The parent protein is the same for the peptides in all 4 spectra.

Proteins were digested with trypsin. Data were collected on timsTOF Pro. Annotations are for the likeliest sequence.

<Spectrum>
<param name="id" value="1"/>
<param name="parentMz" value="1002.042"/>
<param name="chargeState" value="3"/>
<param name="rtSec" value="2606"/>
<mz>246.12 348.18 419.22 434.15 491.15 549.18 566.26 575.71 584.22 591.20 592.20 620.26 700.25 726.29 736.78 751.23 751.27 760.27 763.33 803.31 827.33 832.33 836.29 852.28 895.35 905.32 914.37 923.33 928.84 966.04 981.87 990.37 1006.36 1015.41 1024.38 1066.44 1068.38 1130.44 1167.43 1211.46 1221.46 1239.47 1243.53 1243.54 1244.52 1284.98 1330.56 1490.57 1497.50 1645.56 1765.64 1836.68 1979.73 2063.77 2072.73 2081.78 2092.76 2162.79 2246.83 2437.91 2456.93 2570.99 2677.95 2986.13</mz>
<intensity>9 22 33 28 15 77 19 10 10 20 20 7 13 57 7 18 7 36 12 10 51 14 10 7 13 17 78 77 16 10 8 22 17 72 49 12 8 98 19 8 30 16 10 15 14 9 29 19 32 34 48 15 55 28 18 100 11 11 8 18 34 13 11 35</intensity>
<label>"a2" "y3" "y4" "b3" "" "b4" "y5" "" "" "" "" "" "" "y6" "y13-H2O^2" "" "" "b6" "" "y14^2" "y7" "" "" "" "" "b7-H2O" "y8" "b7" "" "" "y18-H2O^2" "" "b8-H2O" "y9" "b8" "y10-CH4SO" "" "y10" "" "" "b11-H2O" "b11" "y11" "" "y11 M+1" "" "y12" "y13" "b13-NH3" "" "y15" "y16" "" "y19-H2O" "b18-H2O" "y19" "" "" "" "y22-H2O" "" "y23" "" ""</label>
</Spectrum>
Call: C(cam)IC(cam)DPNYTGSAC(cam)DC(cam)SLDTSTC(cam)M(ox)ASNK
Assignment confidence: confident, 99%

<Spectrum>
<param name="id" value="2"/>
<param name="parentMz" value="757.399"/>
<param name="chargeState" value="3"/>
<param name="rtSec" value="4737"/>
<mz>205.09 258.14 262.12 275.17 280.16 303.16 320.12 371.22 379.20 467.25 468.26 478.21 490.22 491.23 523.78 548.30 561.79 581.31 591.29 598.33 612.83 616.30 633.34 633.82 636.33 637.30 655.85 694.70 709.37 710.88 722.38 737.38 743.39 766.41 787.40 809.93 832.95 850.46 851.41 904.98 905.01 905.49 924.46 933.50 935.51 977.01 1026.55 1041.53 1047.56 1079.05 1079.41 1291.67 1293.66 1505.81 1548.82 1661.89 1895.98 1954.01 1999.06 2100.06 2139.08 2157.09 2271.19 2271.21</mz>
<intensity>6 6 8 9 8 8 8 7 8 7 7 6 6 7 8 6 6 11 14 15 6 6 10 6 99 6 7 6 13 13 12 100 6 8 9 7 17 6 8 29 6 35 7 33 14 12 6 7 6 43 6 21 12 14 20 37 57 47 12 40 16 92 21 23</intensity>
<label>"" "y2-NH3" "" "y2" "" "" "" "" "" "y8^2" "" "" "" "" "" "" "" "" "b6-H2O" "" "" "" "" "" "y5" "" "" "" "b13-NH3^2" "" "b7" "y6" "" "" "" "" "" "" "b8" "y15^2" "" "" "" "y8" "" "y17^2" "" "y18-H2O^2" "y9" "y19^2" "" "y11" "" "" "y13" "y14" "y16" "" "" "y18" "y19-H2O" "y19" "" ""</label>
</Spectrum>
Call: IGFGSFLEKPFNPVTPTYQK
Assignment confidence: confident, 99%

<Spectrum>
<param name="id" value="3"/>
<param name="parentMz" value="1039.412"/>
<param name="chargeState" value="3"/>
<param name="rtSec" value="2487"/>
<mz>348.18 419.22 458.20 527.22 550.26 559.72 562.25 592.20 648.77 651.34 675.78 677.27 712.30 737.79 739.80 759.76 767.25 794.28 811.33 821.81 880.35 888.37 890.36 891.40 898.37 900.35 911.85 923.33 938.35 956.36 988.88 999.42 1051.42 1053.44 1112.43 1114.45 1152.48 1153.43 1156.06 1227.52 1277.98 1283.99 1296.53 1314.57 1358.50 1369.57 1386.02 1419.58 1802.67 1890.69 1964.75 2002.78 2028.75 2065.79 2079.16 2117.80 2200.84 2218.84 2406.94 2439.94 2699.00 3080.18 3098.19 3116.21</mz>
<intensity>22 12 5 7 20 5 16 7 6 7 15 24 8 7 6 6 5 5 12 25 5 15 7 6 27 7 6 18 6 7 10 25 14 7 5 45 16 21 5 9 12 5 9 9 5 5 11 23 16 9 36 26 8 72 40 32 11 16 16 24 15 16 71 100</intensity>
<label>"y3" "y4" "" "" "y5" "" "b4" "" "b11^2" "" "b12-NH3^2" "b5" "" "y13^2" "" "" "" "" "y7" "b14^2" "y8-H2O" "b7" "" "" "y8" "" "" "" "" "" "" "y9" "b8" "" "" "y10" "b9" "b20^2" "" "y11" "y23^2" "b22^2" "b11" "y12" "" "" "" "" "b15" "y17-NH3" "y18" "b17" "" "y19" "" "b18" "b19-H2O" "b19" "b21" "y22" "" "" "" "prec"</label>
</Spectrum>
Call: KC(cam)IC(cam)DPNYTGSAC(cam)DC(cam)SLDTSTC(cam)MASNK
Assignment confidence: confident, 99%

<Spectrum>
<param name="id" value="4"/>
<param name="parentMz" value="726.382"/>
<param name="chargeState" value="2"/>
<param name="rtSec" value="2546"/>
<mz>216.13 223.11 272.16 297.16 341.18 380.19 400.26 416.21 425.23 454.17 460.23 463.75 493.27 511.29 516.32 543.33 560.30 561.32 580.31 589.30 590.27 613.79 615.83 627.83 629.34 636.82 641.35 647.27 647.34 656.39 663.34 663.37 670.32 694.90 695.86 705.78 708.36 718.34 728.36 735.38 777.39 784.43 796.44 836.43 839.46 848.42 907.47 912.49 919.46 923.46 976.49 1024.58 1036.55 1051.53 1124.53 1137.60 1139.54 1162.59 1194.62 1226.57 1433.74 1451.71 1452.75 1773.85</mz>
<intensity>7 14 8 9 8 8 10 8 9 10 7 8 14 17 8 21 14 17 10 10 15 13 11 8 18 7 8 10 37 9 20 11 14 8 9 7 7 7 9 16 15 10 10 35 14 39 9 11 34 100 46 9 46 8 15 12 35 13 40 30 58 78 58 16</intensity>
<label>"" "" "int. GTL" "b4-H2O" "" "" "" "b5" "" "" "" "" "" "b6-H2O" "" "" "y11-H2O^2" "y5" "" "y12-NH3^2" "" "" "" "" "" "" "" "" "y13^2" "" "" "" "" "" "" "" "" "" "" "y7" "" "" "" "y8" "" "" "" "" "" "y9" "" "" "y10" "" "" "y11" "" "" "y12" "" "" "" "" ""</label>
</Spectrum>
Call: SAVGTLSTSSSDVIK
Assignment confidence: confident, 99%
Probably co-isolated: LISYGAANM(ox)LAGQK, charge 2, m/z 726.88; its peaks: y7 777.39, y8 848.42, y9 919.46, y10 976.49, y11 1139.54, y12 1226.57

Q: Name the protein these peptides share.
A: Integrin beta (LOC113045364, A0A6P6JQF9, Carassius auratus).

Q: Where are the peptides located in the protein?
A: IGFGSFLEKPFNPVTPTYQK (175-194), SAVGTLSTSSSDVIK (344-358), KCICDPNYTGSACDCSLDTSTCMASNK (568-594), CICDPNYTGSACDCSLDTSTCMASNK (569-594).

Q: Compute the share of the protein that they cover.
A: In residues: 62 of 789, or 8%.